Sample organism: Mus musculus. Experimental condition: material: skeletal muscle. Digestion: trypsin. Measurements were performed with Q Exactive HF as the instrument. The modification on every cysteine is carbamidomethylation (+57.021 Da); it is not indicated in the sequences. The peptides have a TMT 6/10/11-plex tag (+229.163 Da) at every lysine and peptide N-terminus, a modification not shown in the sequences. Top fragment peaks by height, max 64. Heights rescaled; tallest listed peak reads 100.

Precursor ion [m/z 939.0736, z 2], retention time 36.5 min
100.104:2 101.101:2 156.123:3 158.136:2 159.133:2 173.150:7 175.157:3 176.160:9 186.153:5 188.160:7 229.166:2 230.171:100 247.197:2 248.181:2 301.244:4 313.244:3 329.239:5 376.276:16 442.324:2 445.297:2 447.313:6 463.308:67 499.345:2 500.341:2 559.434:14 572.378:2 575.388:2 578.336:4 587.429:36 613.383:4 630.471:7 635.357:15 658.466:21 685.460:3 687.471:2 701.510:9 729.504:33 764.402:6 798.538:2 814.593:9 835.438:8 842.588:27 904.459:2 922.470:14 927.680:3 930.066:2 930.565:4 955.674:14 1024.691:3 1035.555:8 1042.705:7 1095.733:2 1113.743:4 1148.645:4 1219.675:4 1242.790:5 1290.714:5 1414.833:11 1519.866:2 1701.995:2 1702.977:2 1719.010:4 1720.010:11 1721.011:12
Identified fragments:
  230.171 whole tag
  376.276 y1
  445.297 y2-H2O
  463.308 y2
  559.434 a1
  578.336 y3
  587.429 b1
  613.383 b8-NH3++
  630.471 a2
  635.357 y4
  658.466 b2
  701.510 a3
  729.504 b3
  764.402 y5
  814.593 a4
  835.438 y6
  842.588 b4
  904.459 y7-H2O
  922.470 y7
  927.680 a5
  930.066 precursor-H2O++
  930.565 precursor-NH3++
  955.674 b5
  1024.691 b6-H2O
  1035.555 y8
  1042.705 b6
  1095.733 b7-H2O
  1113.743 b7
  1148.645 y9
  1219.675 y10
  1242.790 b8
  1290.714 y11
  1414.833 b10
Hits:
1. KAAIISAEGDSK	0.99
Modifications: only the fixed ones
Calculated monoisotopic mass: 1876.1238 Da
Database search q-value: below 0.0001
Source protein: Prohibitin 1 (Phb1, P67778)
Protein positions: 208-219
Species: Mus musculus